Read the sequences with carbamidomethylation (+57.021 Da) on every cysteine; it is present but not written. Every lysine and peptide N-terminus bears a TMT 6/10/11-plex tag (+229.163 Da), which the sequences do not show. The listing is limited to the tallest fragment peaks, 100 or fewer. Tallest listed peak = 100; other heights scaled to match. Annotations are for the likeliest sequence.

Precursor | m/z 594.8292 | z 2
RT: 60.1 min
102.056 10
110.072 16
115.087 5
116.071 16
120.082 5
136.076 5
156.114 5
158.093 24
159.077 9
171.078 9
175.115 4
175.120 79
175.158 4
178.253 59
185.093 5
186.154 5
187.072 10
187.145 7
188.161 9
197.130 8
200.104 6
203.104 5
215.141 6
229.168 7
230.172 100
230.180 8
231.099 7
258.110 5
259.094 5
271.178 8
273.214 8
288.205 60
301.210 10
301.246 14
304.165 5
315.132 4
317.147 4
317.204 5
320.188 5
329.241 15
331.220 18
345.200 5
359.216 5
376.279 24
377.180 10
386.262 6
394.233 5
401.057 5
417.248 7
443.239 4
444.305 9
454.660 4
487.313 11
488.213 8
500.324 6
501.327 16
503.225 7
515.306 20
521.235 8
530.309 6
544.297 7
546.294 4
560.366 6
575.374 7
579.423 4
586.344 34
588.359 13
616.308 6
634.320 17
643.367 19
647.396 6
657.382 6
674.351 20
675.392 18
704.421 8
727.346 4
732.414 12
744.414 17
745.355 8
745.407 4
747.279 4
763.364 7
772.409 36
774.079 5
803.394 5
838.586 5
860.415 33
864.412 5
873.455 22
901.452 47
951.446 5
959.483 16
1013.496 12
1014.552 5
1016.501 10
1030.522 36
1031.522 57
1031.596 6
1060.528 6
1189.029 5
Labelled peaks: 175.12 y1; 288.21 y2; 417.25 y3; 546.29 y4; 674.35 y6; 803.39 y7; 860.42 y8; 329.24 b1; 386.26 b2; 515.31 b3; 586.34 b4; 643.37 b5; 772.41 b6; 901.45 b7; 158.09 y1-NH3; 271.18 y2-NH3; 301.25 a1; 487.31 a3; 744.41 a6; 873.46 a7; 258.11 GQ[+0.9840]A internal; 315.13 GQ[+0.9840]AG internal; 102.06 Imm-E; 230.17 cleaved tag
Assignment: VGQ[+0.9840]AGEEIR - 99%
Modified residues: deamidation on Q3
Formula: C47[13C]4H86N13[15N]O18
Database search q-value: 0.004
Organism: Desulfitobacterium hafniense
Observed mass: 1187.644 Da
Order taken from the database: none

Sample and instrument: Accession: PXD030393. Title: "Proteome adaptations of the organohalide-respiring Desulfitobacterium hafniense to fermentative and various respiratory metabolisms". The analysed material came from Desulfitobacterium hafniense DCB-2. The peptides come from proteins digested with trypsin. Peptides were fragmented with HCD and the spectra were recorded on Orbitrap Fusion Lumos.